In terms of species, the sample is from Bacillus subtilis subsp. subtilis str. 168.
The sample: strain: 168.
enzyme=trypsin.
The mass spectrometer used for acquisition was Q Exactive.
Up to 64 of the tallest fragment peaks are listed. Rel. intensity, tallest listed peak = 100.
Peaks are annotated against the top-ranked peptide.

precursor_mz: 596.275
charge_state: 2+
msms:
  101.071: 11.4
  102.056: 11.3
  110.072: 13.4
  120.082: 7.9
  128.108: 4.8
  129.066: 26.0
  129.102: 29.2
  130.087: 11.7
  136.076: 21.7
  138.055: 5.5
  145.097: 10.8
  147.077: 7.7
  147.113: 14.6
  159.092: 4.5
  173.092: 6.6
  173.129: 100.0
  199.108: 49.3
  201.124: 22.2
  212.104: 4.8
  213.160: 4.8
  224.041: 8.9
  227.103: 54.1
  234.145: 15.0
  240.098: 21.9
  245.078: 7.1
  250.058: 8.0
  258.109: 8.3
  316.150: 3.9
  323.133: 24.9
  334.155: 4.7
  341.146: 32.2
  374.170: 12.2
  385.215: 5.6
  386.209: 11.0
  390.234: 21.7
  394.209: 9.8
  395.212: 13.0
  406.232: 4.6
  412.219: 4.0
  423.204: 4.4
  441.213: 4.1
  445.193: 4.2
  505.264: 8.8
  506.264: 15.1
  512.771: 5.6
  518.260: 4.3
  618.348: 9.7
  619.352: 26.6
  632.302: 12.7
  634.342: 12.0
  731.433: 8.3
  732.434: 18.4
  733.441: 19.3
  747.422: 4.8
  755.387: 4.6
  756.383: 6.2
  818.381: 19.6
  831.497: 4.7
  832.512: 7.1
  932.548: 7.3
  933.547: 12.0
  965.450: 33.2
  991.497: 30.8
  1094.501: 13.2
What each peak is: Q immonium 101.071; E immonium 102.056; F immonium 120.082; y1-H2O 129.102; y1-NH3 130.087; y1 147.113; W immonium 159.092; a2 199.108; b2 227.103; b3 374.170; y4 518.260; y5 632.302; y6 818.381; y7 965.450; y8 1094.501
Top candidate: PEFWNDQQK, probability 99%
Chemical formula: C54H74N14O17
Explained intensity: 31%
Backbone bonds with an ion: 6 of 8
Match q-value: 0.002
Protein: Peptide chain release factor 2 (prfB, P28367)
Taxon: Bacillus subtilis
Measured neutral mass: 1190.535 Da
Termini: one end was not made by the enzyme